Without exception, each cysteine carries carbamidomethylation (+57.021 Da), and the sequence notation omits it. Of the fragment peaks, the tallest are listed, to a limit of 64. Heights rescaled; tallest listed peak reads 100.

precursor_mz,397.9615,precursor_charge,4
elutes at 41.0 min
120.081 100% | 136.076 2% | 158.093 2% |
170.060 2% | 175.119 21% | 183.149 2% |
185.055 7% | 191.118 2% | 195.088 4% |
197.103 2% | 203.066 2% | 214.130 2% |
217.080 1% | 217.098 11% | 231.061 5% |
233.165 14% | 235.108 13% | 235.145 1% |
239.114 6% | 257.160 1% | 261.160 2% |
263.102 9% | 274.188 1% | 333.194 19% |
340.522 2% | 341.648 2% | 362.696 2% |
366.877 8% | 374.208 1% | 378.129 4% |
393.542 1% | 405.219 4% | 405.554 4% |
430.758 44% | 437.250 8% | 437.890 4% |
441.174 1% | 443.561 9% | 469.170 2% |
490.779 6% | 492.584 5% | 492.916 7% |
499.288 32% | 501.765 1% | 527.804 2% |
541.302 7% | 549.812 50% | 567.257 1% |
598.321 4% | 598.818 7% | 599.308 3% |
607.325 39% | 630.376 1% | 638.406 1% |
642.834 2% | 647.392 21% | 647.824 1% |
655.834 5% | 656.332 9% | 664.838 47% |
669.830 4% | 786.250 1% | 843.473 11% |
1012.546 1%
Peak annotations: y1 175.119 | y2 274.188 | y3 437.250 | y5 647.392 | y7 2+ 430.758 | y8 2+ 499.288 | y8 3+ 333.194 | y9 2+ 549.812 | y9 3+ 366.877 | y10 2+ 607.325 | y10 3+ 405.219 | y11 2+ 664.838 | y11 3+ 443.561 | y12 3+ 492.584 | b2 261.160 | y1-NH3 158.093 | y2-NH3 257.160 | y8-NH3 2+ 490.779 | y9-NH3 2+ 541.302 | y10-H2O 2+ 598.321 | y10-NH3 2+ 598.818 | y11-H2O 2+ 655.834 | a2 233.165 | HG internal 195.088 | DD-CO internal 203.066 | GR internal 214.130 | DT internal 217.080 | DD internal 231.061 | FD-CO internal 235.108 | TH internal 239.114 | FD internal 263.102 | PIY internal 374.208 | FDD internal 378.129 | DDTH internal 469.170 | imm(F) 120.081 | imm(Y) 136.076 | y10 3+ iso1 405.554 | y12 3+ iso1 492.916
Candidates, best first:
1. LFDDTHGRPIYVR, 99%
Modified residues: none
Formula: C72H109N21O20
Calculated monoisotopic mass: 1587.8158 Da
Matched intensity: 87%
Cleavages seen: 10 of 12
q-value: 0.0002
Protein's organism: Mycobacterium tuberculosis

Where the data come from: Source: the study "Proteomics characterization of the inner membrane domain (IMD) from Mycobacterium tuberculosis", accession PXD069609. This one is from Mycobacterium tuberculosis TBR27. Sample conditions: material: inner membrane domain fraction; medium: Middlebrook 7H9 with OADC. Enzyme: trypsin. Spectra were acquired on Q Exactive.